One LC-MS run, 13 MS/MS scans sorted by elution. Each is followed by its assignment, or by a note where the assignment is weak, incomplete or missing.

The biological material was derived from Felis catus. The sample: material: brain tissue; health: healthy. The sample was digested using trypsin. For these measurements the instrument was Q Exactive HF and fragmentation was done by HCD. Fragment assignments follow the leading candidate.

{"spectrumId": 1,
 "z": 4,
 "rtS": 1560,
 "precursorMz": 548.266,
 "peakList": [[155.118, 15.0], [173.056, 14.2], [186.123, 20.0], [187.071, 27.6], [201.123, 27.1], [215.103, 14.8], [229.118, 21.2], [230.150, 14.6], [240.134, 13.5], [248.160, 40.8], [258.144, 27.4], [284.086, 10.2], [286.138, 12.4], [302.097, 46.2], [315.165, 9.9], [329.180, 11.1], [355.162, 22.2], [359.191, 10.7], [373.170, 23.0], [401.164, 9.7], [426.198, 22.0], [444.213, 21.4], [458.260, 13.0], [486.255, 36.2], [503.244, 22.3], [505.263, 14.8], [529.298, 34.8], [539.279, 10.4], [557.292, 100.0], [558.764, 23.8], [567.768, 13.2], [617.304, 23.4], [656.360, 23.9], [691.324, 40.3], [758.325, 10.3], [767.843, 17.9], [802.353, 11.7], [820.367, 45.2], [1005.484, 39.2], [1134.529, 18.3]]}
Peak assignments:
* 248.160 = y2
* 505.263 = y4
* 691.324 = y6
* 820.367 = y7
* 1005.484 = y9
* 503.244 = y9²⁺
* 1134.529 = y10
* 567.768 = y10²⁺
* 617.304 = y11²⁺
* 767.843 = y14²⁺
* 258.144 = b2
* 373.170 = b3
* 486.255 = b4
* 557.292 = b5
* 656.360 = b6
* 359.191 = y3-H2O
* 802.353 = y7-H2O
* 558.764 = y10-H2O²⁺
* 240.134 = b2-H2O
* 355.162 = b3-H2O
* 539.279 = b5-H2O
* 230.150 = a2
* 458.260 = a4
* 529.298 = a5
* 173.056 = internal-N(+0.98)G
* 186.123 = internal-GK
* 187.071 = internal-GE
* 201.123 = internal-DI-CO
* 215.103 = internal-VN(+0.98)
* 229.118 = internal-DI
* 284.086 = internal-N(+0.98)GE-H2O
* 286.138 = internal-AVN(+0.98)
* 302.097 = internal-N(+0.98)GE
* 315.165 = internal-EGK
* 401.164 = internal-VN(+0.98)GE
Proposed peptides:
1. KEDIAVN(+0.98)GEVEGKEGEQETK: 90%
Backbone bonds with an ion: 12 of 19
Protein: Neurofilament medium polypeptide (NEFM, A0ABI7YX24)
Location: 743-762
Neutral mass: 2189.035 Da
Stretches of unproven order: K1-E2, N7-E9, G12-K13, G15-E16, Q17-E18, T19-K20

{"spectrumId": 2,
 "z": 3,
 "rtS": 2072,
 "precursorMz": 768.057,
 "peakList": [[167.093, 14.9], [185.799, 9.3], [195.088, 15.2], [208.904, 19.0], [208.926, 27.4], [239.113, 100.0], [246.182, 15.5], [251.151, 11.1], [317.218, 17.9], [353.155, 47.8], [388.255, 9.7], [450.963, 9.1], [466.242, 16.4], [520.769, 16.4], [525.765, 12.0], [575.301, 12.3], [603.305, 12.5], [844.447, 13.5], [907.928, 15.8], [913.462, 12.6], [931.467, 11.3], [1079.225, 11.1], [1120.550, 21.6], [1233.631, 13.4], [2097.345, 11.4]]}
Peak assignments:
* 246.182 = y2
* 317.218 = y3
* 388.255 = y4
* 1120.550 = y11
* 1233.631 = y12
* 239.113 = b2
* 353.155 = b3
* 466.242 = b4
* 603.305 = b5
* 844.447 = b7
* 931.467 = b8
* 907.928 = b16²⁺
* 913.462 = b8-H2O
* 525.765 = b9-H2O²⁺
* 575.301 = a5
* 251.151 = internal-LH
Proposed peptides:
1. THNLHIQSHISENSSEVAAVK selected as M+1: 99%
Backbone bonds with an ion: 12 of 20
Protein: Guanine deaminase (GDA, A0ABI7ZYE9)
Location: 232-252
Neutral mass: 2301.149 Da (M+1 peak)
Stretches of unproven order: T1-H2, I6-Q7, S11-E16, V20-K21

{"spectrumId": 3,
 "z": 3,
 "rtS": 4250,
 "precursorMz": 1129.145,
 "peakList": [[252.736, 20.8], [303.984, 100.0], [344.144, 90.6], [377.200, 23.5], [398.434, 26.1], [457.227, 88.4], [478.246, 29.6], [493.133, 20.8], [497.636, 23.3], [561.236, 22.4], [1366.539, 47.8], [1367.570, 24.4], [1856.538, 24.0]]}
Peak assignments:
* 377.200 = y3
* 478.246 = y4
* 1366.539 = y12
* 457.227 = b4
* 344.144 = internal-LDD
Proposed peptides:
1. LLDDISNGYDDSEDGGHTLGDSSYSYETTEK selected as M+2: 30%
2. LLDDISN(+0.98)GYDDSEDGGHTLGDSSYSYETTEK selected as M+1: 30%
Neutral mass: 3384.413 Da (M+2 peak)

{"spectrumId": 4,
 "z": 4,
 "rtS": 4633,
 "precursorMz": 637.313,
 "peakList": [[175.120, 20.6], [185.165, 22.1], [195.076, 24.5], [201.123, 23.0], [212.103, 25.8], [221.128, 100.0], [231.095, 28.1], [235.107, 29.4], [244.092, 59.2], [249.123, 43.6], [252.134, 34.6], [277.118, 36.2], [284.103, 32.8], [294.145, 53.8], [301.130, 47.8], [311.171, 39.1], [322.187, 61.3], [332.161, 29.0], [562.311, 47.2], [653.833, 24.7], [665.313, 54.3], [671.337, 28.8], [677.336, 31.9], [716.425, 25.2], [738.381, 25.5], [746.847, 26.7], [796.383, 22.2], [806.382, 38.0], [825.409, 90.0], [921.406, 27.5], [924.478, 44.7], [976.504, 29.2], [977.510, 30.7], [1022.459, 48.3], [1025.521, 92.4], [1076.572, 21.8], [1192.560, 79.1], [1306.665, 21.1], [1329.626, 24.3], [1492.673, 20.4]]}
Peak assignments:
* 562.311 = y4
* 677.336 = y5
* 806.382 = y6
* 921.406 = y7
* 1022.459 = y8
* 1192.560 = y10
* 1329.626 = y11
* 665.313 = y11²⁺
* 1492.673 = y12
* 746.847 = y12²⁺
* 796.383 = y13²⁺
* 212.103 = b2
* 311.171 = b3
* 195.076 = b2-NH3
* 294.145 = b3-NH3
Proposed peptides:
1. NPVWNETLVYHGITDEDMQRK selected as M+1: 95%
2. NPVWN(+0.98)ETLVYHGITDEDMQRK: 5%
Backbone bonds with an ion: 11 of 20
Protein: Rabphilin 3A (RPH3A, A0ABI7YCX7)
Location: 477-497
Neutral mass: 2545.223 Da (M+1 peak)
Stretches of unproven order: N1-P2, W4-L8, G12-I13, M18-K21

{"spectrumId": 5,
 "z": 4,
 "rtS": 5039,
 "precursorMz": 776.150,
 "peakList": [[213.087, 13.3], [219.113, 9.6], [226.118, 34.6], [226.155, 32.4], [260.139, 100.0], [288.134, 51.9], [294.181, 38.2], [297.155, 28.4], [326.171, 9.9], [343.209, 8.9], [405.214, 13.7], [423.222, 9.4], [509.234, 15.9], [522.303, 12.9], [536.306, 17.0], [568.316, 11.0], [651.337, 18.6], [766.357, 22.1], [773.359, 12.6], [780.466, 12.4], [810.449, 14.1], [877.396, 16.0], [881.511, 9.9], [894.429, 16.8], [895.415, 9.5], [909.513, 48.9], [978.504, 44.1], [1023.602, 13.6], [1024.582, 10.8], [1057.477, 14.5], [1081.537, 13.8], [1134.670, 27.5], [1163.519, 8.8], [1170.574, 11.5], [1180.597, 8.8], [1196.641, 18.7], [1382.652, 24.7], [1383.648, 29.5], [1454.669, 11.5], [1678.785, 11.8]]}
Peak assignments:
* 294.181 = y2
* 423.222 = y3
* 536.306 = y4
* 651.337 = y5
* 326.171 = y5²⁺
* 766.357 = y6
* 894.429 = y7
* 1057.477 = y8
* 1170.574 = y9
* 1382.652 = y11
* 1678.785 = y14
* 288.134 = b2
* 1196.641 = b10
* 405.214 = y3-H2O
* 877.396 = y7-NH3
* 260.139 = a2
* 213.087 = internal-PD
* 226.118 = internal-PQ
* 226.155 = internal-PK
* 297.155 = internal-PQA
* 343.209 = internal-VSR
* 509.234 = internal-PQAPD
* 522.303 = internal-PKPQA
* 1383.648 = y11 13C
Proposed peptides:
1. TWVSRPQVLEPKPQAPDLYQDDLEFK selected as M+2: 90%
Backbone bonds with an ion: 12 of 25
Neutral mass: 3100.571 Da (M+2 peak)
Stretches of unproven order: T1-W2, V3-E10, P11-K12, P13-A15, P16-D17, F25-K26

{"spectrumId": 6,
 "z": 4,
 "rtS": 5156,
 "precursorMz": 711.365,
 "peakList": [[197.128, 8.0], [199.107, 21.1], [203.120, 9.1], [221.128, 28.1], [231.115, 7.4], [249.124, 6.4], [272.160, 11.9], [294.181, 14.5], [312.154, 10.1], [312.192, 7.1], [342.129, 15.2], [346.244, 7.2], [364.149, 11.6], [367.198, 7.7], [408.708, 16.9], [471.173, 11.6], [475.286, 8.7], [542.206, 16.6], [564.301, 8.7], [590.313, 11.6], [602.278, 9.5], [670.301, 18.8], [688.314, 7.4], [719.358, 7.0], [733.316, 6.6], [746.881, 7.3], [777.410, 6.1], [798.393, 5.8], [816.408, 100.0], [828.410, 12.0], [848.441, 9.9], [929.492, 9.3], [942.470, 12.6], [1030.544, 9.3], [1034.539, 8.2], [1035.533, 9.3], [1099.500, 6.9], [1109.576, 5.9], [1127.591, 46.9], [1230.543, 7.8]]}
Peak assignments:
* 346.244 = y3
* 475.286 = y4
* 590.313 = y5
* 719.358 = y6
* 816.408 = y7
* 408.708 = y7²⁺
* 929.492 = y8
* 1030.544 = y9
* 1127.591 = y10
* 564.301 = y10²⁺
* 272.160 = b3
* 798.393 = y7-H2O
* 1109.576 = y10-H2O
* 197.128 = internal-PV
* 199.107 = internal-TP
* 203.120 = internal-VM-CO
* 231.115 = internal-VM
* 294.181 = internal-LPT-H2O
* 312.154 = internal-PVD
* 312.192 = internal-LPT
* 342.129 = internal-PED
* 471.173 = internal-PEDE
* 542.206 = internal-PEDEA
* 670.301 = internal-PEDEAK
Proposed peptides:
1. VATPVDWKDGDSVMVLPTIPEDEAKK selected as M+2: 90%
Backbone bonds with an ion: 9 of 25
Protein: Peroxiredoxin-6 (PRDX6, A0ABI7WE97)
Location: 197-222
Neutral mass: 2841.431 Da (M+2 peak)
Stretches of unproven order: V1-T3, P4-L16, A24-K26

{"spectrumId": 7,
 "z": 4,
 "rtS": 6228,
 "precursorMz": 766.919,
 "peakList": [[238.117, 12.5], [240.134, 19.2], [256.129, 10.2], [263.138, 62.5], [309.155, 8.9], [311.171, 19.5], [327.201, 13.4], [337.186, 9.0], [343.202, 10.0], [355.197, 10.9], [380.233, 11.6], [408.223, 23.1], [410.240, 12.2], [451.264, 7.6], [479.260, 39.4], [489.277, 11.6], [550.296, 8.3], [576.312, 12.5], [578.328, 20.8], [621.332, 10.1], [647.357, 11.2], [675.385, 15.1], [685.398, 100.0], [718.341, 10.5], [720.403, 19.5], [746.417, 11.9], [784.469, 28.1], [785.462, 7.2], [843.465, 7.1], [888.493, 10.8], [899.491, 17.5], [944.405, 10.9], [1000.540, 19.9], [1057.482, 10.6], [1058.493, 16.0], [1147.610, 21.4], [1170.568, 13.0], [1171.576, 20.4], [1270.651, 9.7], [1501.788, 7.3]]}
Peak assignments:
* 489.277 = y4
* 685.398 = y6
* 343.202 = y6²⁺
* 784.469 = y7
* 899.491 = y8
* 1000.540 = y9
* 1147.610 = y10
* 1501.788 = y14
* 240.134 = b3
* 311.171 = b4
* 408.223 = b5
* 479.260 = b6
* 550.296 = b7
* 621.332 = b8
* 720.403 = b9
* 888.493 = b11
* 451.264 = a6
* 238.117 = internal-PTG-H2O
* 256.129 = internal-PTG
* 309.155 = internal-PGPG
* 337.186 = internal-APAP
* 355.197 = internal-VPTG
* 410.240 = internal-PAAAV
Proposed peptides:
1. AAPAPAAAVPAPGPGVAPVPTGVFTDVPVSNIR selected as M+1: 90%
Backbone bonds with an ion: 15 of 32
Protein: Acetyltransferase component of pyruvate dehydrogenase complex (DLAT, A0ABI7ZC99)
Location: 397-429
Neutral mass: 3063.647 Da (M+1 peak)
Stretches of unproven order: A1-P3, P10-A11, P12-V19, P20-V23, P28-V29, S30-R33

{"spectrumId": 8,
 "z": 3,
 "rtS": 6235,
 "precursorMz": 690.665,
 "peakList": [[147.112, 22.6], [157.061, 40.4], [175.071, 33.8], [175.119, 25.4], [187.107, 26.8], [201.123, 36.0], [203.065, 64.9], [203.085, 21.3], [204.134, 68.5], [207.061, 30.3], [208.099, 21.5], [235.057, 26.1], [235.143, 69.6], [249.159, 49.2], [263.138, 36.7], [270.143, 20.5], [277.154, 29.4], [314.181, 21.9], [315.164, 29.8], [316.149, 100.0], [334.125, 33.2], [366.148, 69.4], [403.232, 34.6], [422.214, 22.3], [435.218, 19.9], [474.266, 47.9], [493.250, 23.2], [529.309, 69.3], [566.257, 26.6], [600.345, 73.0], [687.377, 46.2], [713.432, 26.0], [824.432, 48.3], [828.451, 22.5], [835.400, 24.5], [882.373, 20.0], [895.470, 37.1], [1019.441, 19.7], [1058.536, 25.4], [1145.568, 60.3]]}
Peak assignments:
* 147.112 = y1
* 204.134 = y2
* 403.232 = y4
* 474.266 = y5
* 687.377 = y7
* 824.432 = y8
* 895.470 = y9
* 203.065 = b2
* 316.149 = b3
* 187.107 = y2-NH3
* 314.181 = y3-H2O
* 315.164 = y3-NH3
* 175.071 = a2
* 422.214 = internal-AHNV
Proposed peptides:
1. SDIYVC(+57.02)M(+15.99)ISSAHNVAAQGK selected as M+3: 99%
Backbone bonds with an ion: 9 of 18
Protein: Rab GDP dissociation inhibitor (GDI2, A0ABI7Y7N5)
Location: 330-348
Neutral mass: 2068.973 Da (M+3 peak)
Stretches of unproven order: S1-D2, Y4-S10, N13-V14, A16-Q17

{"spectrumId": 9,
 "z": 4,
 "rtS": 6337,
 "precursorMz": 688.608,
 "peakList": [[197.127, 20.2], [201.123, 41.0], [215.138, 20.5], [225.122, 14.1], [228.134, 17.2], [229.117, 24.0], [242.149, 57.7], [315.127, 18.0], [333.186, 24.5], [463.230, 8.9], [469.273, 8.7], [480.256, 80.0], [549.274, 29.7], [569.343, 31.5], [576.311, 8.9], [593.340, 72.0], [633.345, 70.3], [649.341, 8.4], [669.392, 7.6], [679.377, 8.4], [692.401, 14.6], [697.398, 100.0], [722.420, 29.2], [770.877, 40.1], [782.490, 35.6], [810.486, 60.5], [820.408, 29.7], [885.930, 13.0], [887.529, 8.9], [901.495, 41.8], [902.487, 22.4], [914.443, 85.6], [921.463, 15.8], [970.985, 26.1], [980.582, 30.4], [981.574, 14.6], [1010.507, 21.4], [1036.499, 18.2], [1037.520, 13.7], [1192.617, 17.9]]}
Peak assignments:
* 549.274 = y4
* 1010.507 = y8
* 633.345 = y10²⁺
* 770.877 = y12²⁺
* 820.408 = y13²⁺
* 885.930 = y14²⁺
* 914.443 = y15²⁺
* 970.985 = y16²⁺
* 569.343 = b5
* 697.398 = b6
* 810.486 = b7
* 980.582 = b9
* 679.377 = b6-H2O
* 782.490 = a7
* 228.134 = internal-QV
* 242.149 = internal-QL
Proposed peptides:
1. ERVLAQLLGMVC(+57.02)DVRPQVHPNYR selected as M+1: 90%
Backbone bonds with an ion: 10 of 22
Protein: V-type proton ATPase subunit G (ATP6V1G2, A0ABI7ZCS3)
Location: 133-155
Neutral mass: 2750.403 Da (M+1 peak)
Stretches of unproven order: E1-A5, C12-D13, V14-R15, P16-H19, P20-R23

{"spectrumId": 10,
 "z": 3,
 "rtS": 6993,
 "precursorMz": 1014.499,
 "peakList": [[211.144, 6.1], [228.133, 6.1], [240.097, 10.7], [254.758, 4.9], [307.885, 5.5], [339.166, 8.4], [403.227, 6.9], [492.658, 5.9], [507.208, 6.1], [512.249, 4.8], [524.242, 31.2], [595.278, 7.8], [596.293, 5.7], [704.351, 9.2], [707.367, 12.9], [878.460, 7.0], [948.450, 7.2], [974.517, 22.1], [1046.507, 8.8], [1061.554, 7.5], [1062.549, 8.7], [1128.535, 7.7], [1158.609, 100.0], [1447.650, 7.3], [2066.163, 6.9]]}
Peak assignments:
* 707.367 = y7
* 974.517 = y10
* 1061.554 = y11
* 1158.609 = y12
* 1447.650 = b13
* 211.144 = internal-PI
* 1062.549 = y11 13C
Proposed peptides:
1. FSPIEEAKDVESDLASYPSPAVSSSLASR selected as M+2: 60%
Neutral mass: 3040.475 Da (M+2 peak)

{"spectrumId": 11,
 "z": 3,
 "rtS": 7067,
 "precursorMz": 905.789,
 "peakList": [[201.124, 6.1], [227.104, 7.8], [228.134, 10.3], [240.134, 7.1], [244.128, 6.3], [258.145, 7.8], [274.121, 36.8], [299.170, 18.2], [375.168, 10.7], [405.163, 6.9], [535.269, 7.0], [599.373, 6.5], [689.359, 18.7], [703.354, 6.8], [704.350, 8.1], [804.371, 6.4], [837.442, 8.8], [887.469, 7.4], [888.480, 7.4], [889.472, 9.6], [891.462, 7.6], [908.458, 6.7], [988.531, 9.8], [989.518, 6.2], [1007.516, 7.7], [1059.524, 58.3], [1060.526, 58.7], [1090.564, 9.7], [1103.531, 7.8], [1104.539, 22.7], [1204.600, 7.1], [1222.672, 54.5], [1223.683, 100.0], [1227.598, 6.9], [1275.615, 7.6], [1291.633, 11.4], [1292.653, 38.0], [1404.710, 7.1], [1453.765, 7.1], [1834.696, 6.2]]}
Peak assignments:
* 535.269 = y4
* 1059.524 = y9
* 908.458 = b11
* 1007.516 = b12
* 1227.598 = b14
* 989.518 = b12-H2O
* 228.134 = a3
* 1060.526 = y9 13C
Proposed peptides:
1. APSAGADGPLAVYGWGALPAENISLC(+57.02)R selected as M+2: 60%
Neutral mass: 2714.345 Da (M+2 peak)

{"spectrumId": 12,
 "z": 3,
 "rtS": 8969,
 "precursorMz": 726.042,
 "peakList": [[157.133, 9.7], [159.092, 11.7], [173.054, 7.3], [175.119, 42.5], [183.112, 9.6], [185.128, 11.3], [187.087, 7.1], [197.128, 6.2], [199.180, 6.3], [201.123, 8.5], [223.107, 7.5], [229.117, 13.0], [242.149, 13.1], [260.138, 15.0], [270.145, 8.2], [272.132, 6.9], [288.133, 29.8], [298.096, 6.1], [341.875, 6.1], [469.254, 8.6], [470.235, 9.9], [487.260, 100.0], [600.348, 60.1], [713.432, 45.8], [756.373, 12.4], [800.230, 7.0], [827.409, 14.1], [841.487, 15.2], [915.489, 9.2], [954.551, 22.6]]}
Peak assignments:
* 175.119 = y1
* 487.260 = y4
* 600.348 = y5
* 713.432 = y6
* 841.487 = y7
* 288.133 = b2
* 272.132 = y2-NH3
* 469.254 = y4-H2O
* 470.235 = y4-NH3
* 260.138 = a2
* 157.133 = internal-AL-CO
* 183.112 = internal-VT-H2O
* 185.128 = internal-AL
* 201.123 = internal-VT
* 242.149 = internal-LQ
* 159.092 = immonium W
Proposed peptides:
1. TWWN(+0.98)QFSVTALQLLPTNR: 60%
2. TWWNQFSVTALQLLPTNR selected as M+1: 15%
3. TWWNQ(+0.98)FSVTALQLLPTNR: 15%
Protein: Enoyl reductase (ER) domain-containing protein (VAT1, A0ABI7WPM1)
Location: 390-407
Neutral mass: 2175.104 Da

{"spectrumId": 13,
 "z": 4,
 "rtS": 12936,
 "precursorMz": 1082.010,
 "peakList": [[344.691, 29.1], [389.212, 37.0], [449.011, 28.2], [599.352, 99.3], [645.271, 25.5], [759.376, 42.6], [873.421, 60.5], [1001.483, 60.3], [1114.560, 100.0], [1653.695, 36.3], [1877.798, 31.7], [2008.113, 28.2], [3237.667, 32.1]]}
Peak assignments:
* 389.212 = y3
* 599.352 = y5
* 759.376 = y6
* 873.421 = y7
* 1001.483 = y8
* 1114.560 = y9
Proposed peptides:
1. FLGPEIFFHPEFANPDFMESISDVVDEVIQNC(+57.02)PIDVR selected as M+2: 30%
2. FLGPEIFFHPEFAN(+0.98)PDFMESISDVVDEVIQNC(+57.02)PIDVR selected as M+1: 30%
Neutral mass: 4324.011 Da (M+2 peak)